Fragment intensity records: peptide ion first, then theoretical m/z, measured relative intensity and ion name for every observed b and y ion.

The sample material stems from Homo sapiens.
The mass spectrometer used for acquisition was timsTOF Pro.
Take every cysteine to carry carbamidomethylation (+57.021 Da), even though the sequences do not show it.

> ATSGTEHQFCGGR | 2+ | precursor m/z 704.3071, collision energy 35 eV
289.16[78] y3+
418.19[58] b5+
449.19[62] y4+
547.24[100] b6+
596.26[75] y5+
684.29[64] b7+
724.32[71] y6+
812.35[62] b8+
861.38[53] y7+
959.42[7] b9+
990.42[34] y8+
1148.49[26] y10+
1235.52[47] y11+

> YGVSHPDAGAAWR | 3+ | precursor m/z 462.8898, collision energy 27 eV
361.20[42] y2+
432.24[46] y3+
490.74[76] y9++
560.29[39] y5+
612.30[100] y12++
631.33[88] y6+
641.30[49] b6+
746.36[43] y7+
756.33[20] b7+
843.41[63] y8+
980.47[33] y9+
1067.50[45] y10+

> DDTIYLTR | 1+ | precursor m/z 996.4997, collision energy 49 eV
389.25[78] y3+
445.19[100] b4+
552.31[23] y4+
766.45[83] y6+
822.39[57] b7+
881.47[60] y7+

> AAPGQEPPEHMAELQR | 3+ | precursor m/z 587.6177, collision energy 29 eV
416.26[46] y3+
442.72[69] y7++
507.25[63] y8++
545.30[20] y4+
555.77[46] y9++
573.26[29] b11++
604.30[100] y10++
616.34[17] y5+
673.30[47] b13++
732.85[10] y12++
747.38[25] y6+
761.36[41] y13++
809.89[33] y14++
877.41[19] b9+
884.44[32] y7+
1013.48[19] y8+
1207.59[53] y10+

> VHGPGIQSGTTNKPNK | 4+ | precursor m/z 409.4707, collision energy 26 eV
261.16[46] y2+
294.16[57] b3+
358.21[100] y3+
430.24[62] y8++
448.23[74] b5+
486.30[33] y4+
561.31[37] b6+
600.35[55] y5+
689.37[4] b7+
701.39[33] y6+
802.44[53] y7+
833.43[29] b9+
859.46[60] y8+

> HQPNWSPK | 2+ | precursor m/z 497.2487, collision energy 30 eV
266.12[100] b2+
477.22[68] b4+
631.32[40] y5+
728.37[74] y6+
750.33[40] b6+
856.43[7] y7+

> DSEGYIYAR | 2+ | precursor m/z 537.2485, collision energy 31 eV
246.16[14] y2+
332.11[16] b3+
389.13[13] b4+
409.22[35] y3+
522.30[15] y4+
665.28[1] b6+
685.37[16] y5+
742.39[100] y6+
871.43[39] y7+
958.46[13] y8+

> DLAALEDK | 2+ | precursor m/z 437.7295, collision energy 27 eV
229.12[25] b2+
262.14[37] y2+
391.18[24] y3+
484.28[22] b5+
504.27[37] y4+
575.30[35] y5+
613.32[49] b6+
646.34[100] y6+
759.42[21] y7+

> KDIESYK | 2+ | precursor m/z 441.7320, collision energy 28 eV
310.18[62] y2+
397.21[45] y3+
486.26[68] b4+
526.25[75] y4+
639.33[63] y5+
736.35[100] b6+
754.36[69] y6+